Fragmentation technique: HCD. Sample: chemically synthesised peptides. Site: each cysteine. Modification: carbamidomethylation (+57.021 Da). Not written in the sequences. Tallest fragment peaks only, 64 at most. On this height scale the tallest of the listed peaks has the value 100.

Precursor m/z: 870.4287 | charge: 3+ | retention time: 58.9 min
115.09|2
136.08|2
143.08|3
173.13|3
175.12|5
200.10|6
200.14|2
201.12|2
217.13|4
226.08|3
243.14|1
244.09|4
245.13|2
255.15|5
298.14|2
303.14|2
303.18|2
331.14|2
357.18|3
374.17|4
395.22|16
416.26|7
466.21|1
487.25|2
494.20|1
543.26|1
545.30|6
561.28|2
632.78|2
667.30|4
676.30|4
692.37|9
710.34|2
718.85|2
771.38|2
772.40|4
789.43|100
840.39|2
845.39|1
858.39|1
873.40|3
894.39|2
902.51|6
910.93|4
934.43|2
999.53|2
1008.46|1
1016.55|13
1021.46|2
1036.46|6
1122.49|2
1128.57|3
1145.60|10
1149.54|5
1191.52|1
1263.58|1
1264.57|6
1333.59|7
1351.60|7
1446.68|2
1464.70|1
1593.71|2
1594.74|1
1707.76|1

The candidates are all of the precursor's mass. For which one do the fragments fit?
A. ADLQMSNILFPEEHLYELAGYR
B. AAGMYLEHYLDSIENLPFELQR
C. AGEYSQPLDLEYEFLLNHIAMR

B
Matched b and y ions stand at 2 for A, 24 for B and 1 for C.

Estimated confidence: confident
Ion assignments:
a2	115.09
imm Y	136.08
b2	143.08
SI-CO internal	173.13
y1	175.12
b3	200.10
SI internal	201.12
PF-CO internal	217.13
EN-H2O internal	226.08
LE internal	243.14
EN internal	244.09
PF internal	245.13
y2	303.18
b4	331.14
IEN internal	357.18
PFE internal	374.17
y6 2+	395.22
y3	416.26
a5	466.21
LPFE internal	487.25
b5	494.20
YLEH internal	543.26
y4	545.30
b11 2+	632.78
b12-H2O 2+	667.30
b12 2+	676.30
y5	692.37
y6-NH3	772.40
y6	789.43
a8	845.39
b8	873.40
y7	902.51
b16 2+	910.93
y8-NH3	999.53
a9	1008.46
y8	1016.55
b9	1036.46
y9-NH3	1128.57
y9	1145.60
b10	1149.54
b11	1264.57
b12-H2O	1333.59
b12	1351.60
b13-H2O	1446.68
b14	1593.71
b15	1707.76